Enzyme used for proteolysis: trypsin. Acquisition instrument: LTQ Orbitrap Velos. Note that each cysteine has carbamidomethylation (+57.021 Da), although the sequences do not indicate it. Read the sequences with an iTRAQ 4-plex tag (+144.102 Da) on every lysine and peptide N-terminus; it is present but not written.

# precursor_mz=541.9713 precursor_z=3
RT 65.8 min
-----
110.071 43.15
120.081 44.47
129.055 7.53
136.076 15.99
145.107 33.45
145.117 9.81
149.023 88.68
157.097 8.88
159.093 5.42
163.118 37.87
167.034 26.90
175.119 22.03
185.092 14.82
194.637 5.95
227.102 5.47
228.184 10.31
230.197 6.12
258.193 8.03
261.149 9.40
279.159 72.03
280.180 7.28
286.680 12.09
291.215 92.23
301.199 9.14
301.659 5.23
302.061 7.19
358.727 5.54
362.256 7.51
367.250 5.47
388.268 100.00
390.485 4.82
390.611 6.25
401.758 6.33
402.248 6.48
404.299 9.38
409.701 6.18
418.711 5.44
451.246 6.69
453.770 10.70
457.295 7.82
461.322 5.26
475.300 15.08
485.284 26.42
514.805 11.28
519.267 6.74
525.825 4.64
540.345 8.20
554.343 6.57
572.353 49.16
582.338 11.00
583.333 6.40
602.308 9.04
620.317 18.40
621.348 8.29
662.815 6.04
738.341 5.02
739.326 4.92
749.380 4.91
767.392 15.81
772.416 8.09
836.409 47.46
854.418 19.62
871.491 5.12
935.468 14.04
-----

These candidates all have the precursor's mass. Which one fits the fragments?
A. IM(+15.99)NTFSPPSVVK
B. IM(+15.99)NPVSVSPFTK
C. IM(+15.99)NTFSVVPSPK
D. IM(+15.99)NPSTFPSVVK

C (IM(+15.99)NTFSVVPSPK). Matches among the b and y ions: 6 for A, 3 for B, 11 for C and 3 for D.

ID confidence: very strong, 99%
Peak assignments:
imm(F): 120.08
cleaved tag: 145.11
PS-28 internal: 157.10
PS internal: 185.09
y2^2: 194.64
a1: 230.20
b1: 258.19
y4^2: 286.68
y1: 291.22
y2: 388.27
y3-18: 457.30
y3: 475.30
b3: 519.27
y4-18: 554.34
y4: 572.35
b4-18: 602.31
b4: 620.32
b5-18: 749.38
b5: 767.39
b6-18: 836.41
b6: 854.42
b7-18: 935.47